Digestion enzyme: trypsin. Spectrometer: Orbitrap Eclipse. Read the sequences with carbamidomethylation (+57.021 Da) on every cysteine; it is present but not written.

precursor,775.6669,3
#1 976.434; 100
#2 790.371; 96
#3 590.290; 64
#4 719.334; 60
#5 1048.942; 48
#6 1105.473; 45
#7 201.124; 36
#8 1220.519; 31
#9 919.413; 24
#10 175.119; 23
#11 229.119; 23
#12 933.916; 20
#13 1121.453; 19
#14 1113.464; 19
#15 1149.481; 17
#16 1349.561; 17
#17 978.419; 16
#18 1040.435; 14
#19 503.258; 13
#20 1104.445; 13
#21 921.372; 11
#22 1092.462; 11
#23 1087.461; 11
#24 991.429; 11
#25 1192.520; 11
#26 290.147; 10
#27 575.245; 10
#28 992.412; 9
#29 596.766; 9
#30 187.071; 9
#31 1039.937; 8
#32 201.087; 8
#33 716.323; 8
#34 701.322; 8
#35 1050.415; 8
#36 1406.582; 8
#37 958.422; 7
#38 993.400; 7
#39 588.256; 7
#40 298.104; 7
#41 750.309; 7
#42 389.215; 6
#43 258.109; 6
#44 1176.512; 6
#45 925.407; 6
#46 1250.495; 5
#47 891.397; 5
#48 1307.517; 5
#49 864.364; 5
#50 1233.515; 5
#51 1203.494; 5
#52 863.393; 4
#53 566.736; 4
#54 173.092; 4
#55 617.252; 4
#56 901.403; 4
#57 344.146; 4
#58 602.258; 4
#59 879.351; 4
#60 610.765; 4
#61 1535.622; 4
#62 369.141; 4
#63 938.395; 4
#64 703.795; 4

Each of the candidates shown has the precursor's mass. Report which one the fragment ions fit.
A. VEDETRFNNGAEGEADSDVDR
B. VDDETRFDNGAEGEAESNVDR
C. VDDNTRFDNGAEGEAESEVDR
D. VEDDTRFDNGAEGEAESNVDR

Best fit: D

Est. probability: 99%
Fragment assignments: 173.09 -> int(AE-CO), 175.12 -> y1, 187.07 -> int(EG), 201.09 -> int(AE), 201.12 -> a2, 229.12 -> b2, 258.11 -> int(GAE), 290.15 -> y2, 344.15 -> b3, 389.22 -> y3, 503.26 -> y4, 566.74 -> b10-NH3++, 575.25 -> b10++, 590.29 -> y5, 610.77 -> b11++, 701.32 -> y6-H2O, 703.80 -> b13++, 716.32 -> b6, 719.33 -> y6, 790.37 -> y7, 863.39 -> b7, 901.40 -> y8-H2O, 919.41 -> y8, 925.41 -> y17-NH3++, 933.92 -> y17++, 958.42 -> y9-H2O, 976.43 -> y9, 978.42 -> b8, 991.43 -> y18++, 1039.94 -> y19-H2O++, 1040.44 -> y19-NH3++, 1048.94 -> y19++, 1087.46 -> y10-H2O, 1092.46 -> b9, 1105.47 -> y10, 1113.46 -> y20++, 1149.48 -> b10, 1176.51 -> y11, 1192.52 -> a11, 1203.49 -> b11-NH3, 1220.52 -> b11, 1349.56 -> b12, 1406.58 -> b13, 1535.62 -> b14